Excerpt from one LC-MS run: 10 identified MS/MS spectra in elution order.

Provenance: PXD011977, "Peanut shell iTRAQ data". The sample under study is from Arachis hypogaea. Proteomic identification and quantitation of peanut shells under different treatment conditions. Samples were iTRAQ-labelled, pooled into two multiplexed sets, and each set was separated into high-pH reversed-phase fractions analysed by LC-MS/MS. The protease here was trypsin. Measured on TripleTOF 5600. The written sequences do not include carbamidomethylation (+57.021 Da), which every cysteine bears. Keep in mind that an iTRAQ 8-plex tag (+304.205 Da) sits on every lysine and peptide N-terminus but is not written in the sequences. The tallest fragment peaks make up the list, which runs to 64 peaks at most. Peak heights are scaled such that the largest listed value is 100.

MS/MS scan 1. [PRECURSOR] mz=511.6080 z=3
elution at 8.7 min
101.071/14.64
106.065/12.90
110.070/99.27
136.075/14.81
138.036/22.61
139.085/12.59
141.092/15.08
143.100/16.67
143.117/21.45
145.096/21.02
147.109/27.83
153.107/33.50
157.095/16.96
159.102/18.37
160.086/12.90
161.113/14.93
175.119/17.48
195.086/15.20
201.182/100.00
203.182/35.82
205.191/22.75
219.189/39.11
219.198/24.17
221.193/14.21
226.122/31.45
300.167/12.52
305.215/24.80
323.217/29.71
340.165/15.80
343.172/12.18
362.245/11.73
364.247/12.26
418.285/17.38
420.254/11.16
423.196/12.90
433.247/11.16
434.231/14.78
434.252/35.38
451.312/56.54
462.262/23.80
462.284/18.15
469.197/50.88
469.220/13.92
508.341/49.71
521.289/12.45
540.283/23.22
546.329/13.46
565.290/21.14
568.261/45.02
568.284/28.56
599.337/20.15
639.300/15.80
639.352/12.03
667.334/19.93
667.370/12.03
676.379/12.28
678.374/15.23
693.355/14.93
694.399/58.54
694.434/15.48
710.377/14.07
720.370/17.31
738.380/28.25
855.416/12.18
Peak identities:
175.12 y1
462.26 y4
300.17 y5++
434.25 b1
565.29 b2
678.37 b3
101.07 Imm-Q
110.07 Imm-H
Hits:
1. EMLQQHSSLR	99%

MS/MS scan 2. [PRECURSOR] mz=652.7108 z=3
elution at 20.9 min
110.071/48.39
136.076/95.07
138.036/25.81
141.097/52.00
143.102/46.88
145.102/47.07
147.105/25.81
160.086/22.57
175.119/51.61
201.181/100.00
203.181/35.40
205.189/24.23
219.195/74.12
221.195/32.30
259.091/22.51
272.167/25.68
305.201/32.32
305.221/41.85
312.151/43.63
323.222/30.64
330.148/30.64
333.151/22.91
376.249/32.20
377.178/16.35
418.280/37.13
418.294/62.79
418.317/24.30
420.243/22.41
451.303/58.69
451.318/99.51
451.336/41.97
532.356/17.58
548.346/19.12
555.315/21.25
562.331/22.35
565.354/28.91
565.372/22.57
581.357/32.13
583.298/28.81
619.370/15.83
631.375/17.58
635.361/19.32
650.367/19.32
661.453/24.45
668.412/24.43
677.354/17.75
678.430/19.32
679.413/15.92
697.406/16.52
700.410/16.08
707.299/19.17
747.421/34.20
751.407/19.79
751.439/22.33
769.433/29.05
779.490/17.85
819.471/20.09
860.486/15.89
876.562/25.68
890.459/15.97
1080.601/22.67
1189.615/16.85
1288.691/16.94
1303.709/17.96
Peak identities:
451.32 y1
565.35 y2
779.49 y4
876.56 y5
418.29 b1
581.36 b2
769.43 b4
1080.60 b7
751.44 b4-H2O
312.15 int. PVD
136.08 Imm-Y
Hits:
1. IYSTPVDPTLNK	99%

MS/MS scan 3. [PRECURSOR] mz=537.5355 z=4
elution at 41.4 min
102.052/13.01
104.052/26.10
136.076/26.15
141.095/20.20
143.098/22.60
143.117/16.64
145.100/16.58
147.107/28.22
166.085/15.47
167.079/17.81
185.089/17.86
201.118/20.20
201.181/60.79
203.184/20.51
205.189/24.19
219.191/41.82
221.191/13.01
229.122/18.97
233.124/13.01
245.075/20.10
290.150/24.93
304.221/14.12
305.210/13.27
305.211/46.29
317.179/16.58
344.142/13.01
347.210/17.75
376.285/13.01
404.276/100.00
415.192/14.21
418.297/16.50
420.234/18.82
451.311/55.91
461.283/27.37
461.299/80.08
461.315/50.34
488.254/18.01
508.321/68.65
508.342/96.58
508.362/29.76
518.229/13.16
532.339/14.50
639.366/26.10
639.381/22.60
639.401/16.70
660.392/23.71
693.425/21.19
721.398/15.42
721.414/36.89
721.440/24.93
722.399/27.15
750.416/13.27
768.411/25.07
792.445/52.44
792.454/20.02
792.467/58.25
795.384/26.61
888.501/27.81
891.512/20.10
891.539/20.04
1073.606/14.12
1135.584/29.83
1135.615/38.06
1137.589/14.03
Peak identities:
451.31 y1
508.34 y2
639.38 y3
768.41 y4
795.38 y11++
404.28 b1
461.30 b2
721.41 b4
792.45 b5
891.51 b6
1135.58 b8
750.42 y4-H2O
376.29 a1
344.14 int. VED
104.05 Imm-M
136.08 Imm-Y
305.21 tag ion
Hits:
1. VGPYAVEDMIEMGK	99%

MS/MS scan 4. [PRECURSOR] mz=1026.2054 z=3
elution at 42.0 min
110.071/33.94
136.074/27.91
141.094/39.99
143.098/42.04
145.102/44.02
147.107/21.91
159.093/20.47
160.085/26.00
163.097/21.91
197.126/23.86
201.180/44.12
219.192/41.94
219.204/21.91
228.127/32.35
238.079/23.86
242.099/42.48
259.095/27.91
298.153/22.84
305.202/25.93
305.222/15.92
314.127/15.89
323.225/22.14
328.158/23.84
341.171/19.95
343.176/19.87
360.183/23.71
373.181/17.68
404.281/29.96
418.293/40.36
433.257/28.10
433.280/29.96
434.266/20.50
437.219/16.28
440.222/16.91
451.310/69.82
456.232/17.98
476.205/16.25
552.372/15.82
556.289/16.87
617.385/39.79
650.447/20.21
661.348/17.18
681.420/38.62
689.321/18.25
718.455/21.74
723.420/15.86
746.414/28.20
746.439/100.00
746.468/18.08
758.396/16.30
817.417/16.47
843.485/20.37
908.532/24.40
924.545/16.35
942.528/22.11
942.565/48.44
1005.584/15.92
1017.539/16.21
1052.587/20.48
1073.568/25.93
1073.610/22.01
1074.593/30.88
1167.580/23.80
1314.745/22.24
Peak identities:
451.31 y1
552.37 y2
681.42 y3
908.53 y5
1052.59 y7
433.28 b1
617.39 b3
746.44 b4
843.49 b5
942.57 b6
1073.61 b7
1314.75 b9
924.55 b6-H2O
456.23 int. PVMQ
136.07 Imm-Y
Hits:
1. QIAEPVMQLYTETTDGSNIETK	99%

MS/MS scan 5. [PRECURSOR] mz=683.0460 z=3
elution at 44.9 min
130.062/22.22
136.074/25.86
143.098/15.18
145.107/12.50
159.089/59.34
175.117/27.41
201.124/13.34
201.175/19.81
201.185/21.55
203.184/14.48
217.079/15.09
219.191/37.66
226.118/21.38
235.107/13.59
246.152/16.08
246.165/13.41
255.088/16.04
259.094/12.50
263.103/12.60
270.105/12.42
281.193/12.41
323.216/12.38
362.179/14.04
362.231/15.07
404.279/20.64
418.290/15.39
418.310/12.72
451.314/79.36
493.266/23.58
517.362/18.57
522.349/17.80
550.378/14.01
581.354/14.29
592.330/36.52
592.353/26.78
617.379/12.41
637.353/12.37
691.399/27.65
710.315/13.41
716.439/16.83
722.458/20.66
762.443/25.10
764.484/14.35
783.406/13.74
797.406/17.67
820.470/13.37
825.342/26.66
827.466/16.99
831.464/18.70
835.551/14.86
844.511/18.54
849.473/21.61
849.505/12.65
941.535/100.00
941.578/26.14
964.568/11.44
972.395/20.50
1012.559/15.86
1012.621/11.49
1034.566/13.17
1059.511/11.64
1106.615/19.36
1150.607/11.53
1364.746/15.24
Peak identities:
175.12 y1
716.44 y6
941.54 y8
1012.56 y9
362.23 b1
493.27 b2
592.35 b3
691.40 b4
762.44 b5
849.47 b6
1106.62 b8
827.47 y7-NH3
831.46 b6-H2O
159.09 Imm-W
Hits:
1. GMVVASWAPQVEILSR	99%

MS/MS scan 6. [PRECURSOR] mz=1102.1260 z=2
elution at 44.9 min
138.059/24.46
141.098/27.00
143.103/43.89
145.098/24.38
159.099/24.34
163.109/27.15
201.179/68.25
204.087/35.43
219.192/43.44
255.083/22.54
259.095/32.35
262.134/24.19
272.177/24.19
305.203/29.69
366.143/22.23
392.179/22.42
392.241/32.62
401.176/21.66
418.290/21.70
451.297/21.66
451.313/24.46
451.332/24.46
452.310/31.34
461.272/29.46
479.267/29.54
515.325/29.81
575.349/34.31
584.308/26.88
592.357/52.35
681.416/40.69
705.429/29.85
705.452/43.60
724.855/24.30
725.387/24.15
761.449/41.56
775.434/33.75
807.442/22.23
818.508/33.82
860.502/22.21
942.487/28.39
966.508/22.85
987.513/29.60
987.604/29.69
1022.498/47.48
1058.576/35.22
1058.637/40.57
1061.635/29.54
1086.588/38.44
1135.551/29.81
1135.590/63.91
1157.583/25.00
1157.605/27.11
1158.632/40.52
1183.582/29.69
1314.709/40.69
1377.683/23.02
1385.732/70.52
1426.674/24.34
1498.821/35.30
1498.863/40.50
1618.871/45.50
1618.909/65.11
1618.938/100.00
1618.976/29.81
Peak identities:
681.42 y6
1385.73 y13
1498.82 y14
392.24 b1
479.27 b2
592.36 b3
705.45 b4
1061.64 b8
461.27 b2-H2O
Hits:
1. SSLIITAAAENFPVNVPR	90%

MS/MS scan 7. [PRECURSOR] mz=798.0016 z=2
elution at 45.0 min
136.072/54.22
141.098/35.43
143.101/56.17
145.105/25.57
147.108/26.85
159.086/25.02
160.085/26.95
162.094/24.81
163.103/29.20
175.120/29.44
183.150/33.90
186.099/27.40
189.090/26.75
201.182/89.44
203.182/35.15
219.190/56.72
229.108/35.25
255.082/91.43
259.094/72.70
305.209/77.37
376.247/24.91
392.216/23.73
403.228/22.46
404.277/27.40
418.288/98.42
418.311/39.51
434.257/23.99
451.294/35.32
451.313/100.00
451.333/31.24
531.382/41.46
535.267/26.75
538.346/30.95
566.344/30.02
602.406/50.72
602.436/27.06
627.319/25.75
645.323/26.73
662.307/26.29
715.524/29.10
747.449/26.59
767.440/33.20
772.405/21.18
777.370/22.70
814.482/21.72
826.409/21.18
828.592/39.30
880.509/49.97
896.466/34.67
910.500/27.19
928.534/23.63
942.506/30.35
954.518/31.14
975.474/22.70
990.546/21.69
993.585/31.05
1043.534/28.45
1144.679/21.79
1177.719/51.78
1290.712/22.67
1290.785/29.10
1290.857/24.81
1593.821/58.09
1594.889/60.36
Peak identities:
451.31 y1
566.34 y2
880.51 y6
993.59 y7
1177.72 y9
531.38 b2
602.41 b3
828.59 b5
1144.68 b9
Hits:
1. ILALLGSGDK	99%

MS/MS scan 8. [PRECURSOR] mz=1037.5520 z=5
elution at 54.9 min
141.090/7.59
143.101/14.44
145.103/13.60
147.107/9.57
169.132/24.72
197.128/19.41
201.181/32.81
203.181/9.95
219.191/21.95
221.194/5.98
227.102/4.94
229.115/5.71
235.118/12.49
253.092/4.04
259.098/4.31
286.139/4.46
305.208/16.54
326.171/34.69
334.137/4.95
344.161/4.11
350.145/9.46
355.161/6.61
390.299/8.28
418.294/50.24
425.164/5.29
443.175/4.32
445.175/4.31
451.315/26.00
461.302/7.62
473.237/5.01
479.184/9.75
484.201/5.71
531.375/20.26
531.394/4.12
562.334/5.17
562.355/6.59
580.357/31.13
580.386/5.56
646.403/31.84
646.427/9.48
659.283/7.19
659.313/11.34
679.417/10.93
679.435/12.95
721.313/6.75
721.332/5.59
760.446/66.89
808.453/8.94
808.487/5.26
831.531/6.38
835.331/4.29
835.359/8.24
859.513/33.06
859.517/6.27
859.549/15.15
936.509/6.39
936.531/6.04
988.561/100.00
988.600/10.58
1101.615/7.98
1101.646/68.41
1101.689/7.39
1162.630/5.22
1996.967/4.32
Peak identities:
451.32 y1
580.36 y2
679.44 y3
808.49 y4
936.53 y5
1162.63 y7
1996.97 y14
418.29 b1
531.38 b2
646.40 b3
760.45 b4
859.52 b5
988.56 b6
1101.65 b7
562.36 y2-H2O
390.30 a1
169.13 int. PV-CO
197.13 int. PV
227.10 int. EP
229.12 int. LD
235.12 int. PH
253.09 int. HD
286.14 int. ADV
326.17 int. PVE
334.14 int. FAD
350.15 int. PHD
355.16 int. PEQ
443.18 int. PDET
473.24 int. PVEF
479.18 int. EPHD
484.20 int. PEQE
721.31 int. PHDELE
Hits:
1. ILDNVELPVEFADVLVKPDETIEPHDELENPEQEVEK	90%

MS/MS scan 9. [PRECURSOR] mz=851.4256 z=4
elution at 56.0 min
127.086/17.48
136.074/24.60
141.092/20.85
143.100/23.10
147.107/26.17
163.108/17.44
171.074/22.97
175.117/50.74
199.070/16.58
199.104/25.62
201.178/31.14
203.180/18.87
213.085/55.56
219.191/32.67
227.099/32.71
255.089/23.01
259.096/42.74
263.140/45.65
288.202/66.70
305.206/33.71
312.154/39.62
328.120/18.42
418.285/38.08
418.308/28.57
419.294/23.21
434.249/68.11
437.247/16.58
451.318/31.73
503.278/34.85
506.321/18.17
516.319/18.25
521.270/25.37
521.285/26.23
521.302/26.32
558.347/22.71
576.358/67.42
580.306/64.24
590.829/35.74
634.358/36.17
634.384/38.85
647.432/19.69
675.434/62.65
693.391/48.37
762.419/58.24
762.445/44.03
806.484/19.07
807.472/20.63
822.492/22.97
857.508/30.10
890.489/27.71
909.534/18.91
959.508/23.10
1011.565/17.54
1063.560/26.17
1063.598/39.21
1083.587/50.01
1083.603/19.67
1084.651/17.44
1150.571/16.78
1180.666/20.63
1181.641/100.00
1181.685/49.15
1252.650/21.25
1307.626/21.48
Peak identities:
175.12 y1
288.20 y2
580.31 y4
693.39 y5
806.48 y6
1063.56 y9
434.25 b1
521.29 b2
762.42 b4
890.49 b5
1307.63 b9
503.28 b2-H2O
959.51 b6-H2O
312.15 int. PDV
136.07 Imm-Y
Hits:
1. ESLQQSNTDPDVLSAFDTSGAEILYEIR	90%

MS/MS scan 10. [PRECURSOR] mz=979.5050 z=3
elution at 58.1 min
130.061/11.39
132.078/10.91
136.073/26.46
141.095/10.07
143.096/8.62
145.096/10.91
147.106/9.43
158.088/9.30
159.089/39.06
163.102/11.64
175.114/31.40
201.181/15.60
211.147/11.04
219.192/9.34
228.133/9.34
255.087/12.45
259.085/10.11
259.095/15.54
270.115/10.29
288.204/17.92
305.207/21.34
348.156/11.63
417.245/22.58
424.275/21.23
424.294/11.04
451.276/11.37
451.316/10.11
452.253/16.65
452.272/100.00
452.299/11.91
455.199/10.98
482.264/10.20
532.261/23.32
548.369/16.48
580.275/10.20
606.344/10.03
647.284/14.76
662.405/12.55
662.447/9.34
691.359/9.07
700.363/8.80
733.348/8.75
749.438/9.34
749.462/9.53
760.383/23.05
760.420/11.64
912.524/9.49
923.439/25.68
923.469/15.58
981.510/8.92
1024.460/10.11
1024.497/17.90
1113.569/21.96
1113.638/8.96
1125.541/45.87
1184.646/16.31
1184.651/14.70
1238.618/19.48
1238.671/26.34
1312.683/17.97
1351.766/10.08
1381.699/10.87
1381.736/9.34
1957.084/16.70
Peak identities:
288.20 y2
417.25 y3
760.38 y6
923.44 y7
1024.50 y8
1125.54 y9
1238.62 y10
452.27 b1
662.41 b3
749.44 b4
912.52 b5
1113.57 b7
1184.65 b8
1312.68 b9
1381.70 b10-H2O
424.29 a1
136.07 Imm-Y
159.09 Imm-W
Hits:
1. FPISYSNAQSWLLTTYLDDELR	99%